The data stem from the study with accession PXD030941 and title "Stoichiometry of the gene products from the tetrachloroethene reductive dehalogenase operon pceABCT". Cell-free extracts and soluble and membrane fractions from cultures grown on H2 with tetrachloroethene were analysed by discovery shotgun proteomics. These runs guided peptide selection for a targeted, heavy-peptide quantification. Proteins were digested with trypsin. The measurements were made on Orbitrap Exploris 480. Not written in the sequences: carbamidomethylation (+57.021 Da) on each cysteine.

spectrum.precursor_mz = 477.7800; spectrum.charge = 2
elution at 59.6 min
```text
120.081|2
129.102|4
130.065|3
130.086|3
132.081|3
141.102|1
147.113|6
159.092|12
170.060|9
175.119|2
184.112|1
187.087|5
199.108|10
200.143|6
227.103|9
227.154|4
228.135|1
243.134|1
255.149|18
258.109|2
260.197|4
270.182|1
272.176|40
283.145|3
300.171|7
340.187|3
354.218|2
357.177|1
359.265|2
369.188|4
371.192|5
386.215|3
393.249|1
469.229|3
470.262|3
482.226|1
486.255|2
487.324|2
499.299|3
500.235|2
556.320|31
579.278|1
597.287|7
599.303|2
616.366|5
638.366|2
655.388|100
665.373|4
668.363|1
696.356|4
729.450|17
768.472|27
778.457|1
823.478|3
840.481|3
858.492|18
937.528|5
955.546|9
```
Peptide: WIVGINPR, 99%
Modifications: none
Formula: C45H71N13O10
Precursor mass error: +0.8 ppm
Intensity explained: 49%
Cleavages seen: 6 of 7
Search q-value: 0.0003
Order not shown by the fragments: N6-P7
Marked peaks:
```text
120.081|2 (?)
129.102|4 (?)
130.065|3 (?)
130.086|3 (?)
132.081|3 (?)
141.102|1 (?)
147.113|6 (?)
159.092|12 (imm. W)
170.060|9 (?)
175.119|2 (y1)
184.112|1 (?)
187.087|5 (?)
199.108|10 (?)
200.143|6 (?)
227.103|9 (?)
227.154|4 (?)
228.135|1 (int(IN))
243.134|1 (?)
255.149|18 (y2-NH3)
258.109|2 (?)
260.197|4 (?)
270.182|1 (int(IVG))
272.176|40 (?)
283.145|3 (?)
300.171|7 (b2)
340.187|3 (?)
354.218|2 (?)
357.177|1 (?)
359.265|2 (?)
369.188|4 (y3-NH3)
371.192|5 (?)
386.215|3 (y3)
393.249|1 (?)
469.229|3 (?)
470.262|3 (?)
482.226|1 (?)
486.255|2 (?)
487.324|2 (?)
499.299|3 (y4)
500.235|2 (?)
556.320|31 (y5)
579.278|1 (?)
597.287|7 (?)
599.303|2 (?)
616.366|5 (?)
638.366|2 (y6-NH3)
655.388|100 (y6)
665.373|4 (b6-H2O)
668.363|1 (?)
696.356|4 (?)
729.450|17 (?)
768.472|27 (y7)
778.457|1 (?)
823.478|3 (?)
840.481|3 (?)
858.492|18 (?)
937.528|5 (?)
955.546|9 (?)
```